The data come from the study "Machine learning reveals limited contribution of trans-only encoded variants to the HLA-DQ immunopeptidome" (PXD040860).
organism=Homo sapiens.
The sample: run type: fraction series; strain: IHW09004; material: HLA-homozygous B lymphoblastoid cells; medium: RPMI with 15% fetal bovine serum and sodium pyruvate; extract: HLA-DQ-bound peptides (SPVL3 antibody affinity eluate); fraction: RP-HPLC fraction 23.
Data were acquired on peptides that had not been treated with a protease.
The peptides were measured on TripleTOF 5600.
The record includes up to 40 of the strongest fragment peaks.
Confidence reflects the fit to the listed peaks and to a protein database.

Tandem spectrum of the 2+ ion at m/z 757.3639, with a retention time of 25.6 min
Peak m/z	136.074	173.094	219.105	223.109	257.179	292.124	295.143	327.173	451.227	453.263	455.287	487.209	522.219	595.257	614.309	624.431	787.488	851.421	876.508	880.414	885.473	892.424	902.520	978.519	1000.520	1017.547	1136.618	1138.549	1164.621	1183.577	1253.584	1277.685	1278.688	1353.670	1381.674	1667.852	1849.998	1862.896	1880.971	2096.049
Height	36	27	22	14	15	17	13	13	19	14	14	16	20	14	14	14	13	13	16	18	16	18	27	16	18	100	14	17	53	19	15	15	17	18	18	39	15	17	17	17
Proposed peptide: RLLLAGYDDFNCN
ID confidence: firm
Other contenders: nothing close
PTMs: none
Precursor mass error: +6.7 ppm
Explained intensity: 33%
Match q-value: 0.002
Order not fixed by the main ion series: R1-G6, N11-C12
Identified fragments: b9+ 1017.547, b10+ 1164.621, b8+ 902.520, b12+ 1381.674, b9-NH3+ 1000.520, a12+ 1353.670, a10+ 1136.618, b6+ 624.431, b7+ 787.488